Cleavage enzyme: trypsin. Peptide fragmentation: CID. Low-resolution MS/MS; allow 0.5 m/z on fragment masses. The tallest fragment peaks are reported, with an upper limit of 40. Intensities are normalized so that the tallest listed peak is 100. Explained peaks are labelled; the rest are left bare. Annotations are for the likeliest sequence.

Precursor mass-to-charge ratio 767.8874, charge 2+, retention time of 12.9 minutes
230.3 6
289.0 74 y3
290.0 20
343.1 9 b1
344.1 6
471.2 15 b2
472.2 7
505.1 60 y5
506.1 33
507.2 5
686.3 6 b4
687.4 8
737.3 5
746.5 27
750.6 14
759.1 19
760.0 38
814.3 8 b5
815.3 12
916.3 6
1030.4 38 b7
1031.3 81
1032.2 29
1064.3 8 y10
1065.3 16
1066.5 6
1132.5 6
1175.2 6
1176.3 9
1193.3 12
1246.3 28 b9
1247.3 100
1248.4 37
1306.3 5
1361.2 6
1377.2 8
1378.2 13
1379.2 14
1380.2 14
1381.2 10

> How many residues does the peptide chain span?
Residue count: 12.

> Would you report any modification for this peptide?
Yes, the following: a TMT 6/10/11-plex tag on the N-terminus.

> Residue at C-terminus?
Arginine, R.

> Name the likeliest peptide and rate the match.
(tmt)-LQSQQTDTDGGR [99%]

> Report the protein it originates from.
WD repeat-containing protein 44 (Wdr44, Q6NVE8, Mus musculus), residues 411 to 422.